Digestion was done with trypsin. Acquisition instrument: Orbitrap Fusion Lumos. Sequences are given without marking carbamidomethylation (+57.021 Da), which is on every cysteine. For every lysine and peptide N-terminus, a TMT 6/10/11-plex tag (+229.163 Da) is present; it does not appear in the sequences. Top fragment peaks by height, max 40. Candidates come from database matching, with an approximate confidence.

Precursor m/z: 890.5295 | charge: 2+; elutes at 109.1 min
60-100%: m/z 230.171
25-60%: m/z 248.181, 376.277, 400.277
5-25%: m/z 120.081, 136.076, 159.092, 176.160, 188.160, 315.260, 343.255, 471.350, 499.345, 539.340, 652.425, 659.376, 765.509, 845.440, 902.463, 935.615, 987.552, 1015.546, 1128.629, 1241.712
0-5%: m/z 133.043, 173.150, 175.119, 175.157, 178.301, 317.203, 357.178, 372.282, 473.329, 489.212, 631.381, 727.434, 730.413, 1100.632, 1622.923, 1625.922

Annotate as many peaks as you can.
y1 +K: 376.277
y2 +Y: 539.340
y3 +I: 652.425
y4 +L: 765.509
y6 +GL: 935.615
b1 +L: 343.255
b2 +G: 400.277
b3 +V: 499.345
b4 +C: 659.376
b5 +A: 730.413
b6 +N(deam): 845.440
b7 +G: 902.463
b8 +L: 1015.546
b9 +L: 1128.629
b10 +I: 1241.712
a1: 315.260
a2: 372.282
a3: 471.350
a4: 631.381
a8: 987.552
a9: 1100.632
int(AN(deam)GL): 357.178
immonium C(cam): 133.043
immonium Y: 136.076
cleaved tag: 230.171

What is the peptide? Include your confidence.
LGVCAN(deam)GLLIYK, probability 99%

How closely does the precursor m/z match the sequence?
We calculate m/z 890.5258, so the error is +4.2 ppm.